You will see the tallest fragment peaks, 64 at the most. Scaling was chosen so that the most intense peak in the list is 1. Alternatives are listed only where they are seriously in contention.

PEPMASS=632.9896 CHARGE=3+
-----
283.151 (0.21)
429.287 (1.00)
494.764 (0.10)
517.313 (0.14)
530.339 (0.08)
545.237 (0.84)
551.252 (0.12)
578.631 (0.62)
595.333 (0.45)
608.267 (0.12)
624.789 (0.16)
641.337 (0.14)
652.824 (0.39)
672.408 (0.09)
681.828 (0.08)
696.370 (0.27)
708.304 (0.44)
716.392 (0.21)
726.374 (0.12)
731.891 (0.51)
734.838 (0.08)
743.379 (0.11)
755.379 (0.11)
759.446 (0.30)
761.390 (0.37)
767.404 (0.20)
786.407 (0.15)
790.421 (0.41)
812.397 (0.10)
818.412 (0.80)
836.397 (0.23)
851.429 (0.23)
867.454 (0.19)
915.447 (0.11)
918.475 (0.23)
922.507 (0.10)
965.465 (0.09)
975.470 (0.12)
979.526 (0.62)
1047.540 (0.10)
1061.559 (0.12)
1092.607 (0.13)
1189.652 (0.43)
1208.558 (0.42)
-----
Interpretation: YPGGAFDPLGYSKDPK(+57.02)K (moderate); or YPGGAFDPLGYSKDPKK(+57.02) (very weak)
The doubt is over which residue is modified.
Measured neutral mass: 1895.947 Da
Labelled peaks (first sequence):
y3 429.287
y5 672.408
y6 759.446
y7 922.507
y8 979.526
y9 1092.607
y10 1189.652
y10++ 595.333
y12++ 726.374
y14++ 790.421
y16++ 867.454
b7 708.304
b10 975.470
b14++ 734.838
PGGAFD internal 545.237

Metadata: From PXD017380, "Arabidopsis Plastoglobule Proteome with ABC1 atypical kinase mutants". The biological material was derived from Arabidopsis thaliana. Sample details: strain: Col-0; time: 2.5 weeks growth; medium: soil, 16 hour photoperiod. Digested with trypsin. Instrument used: Q Exactive.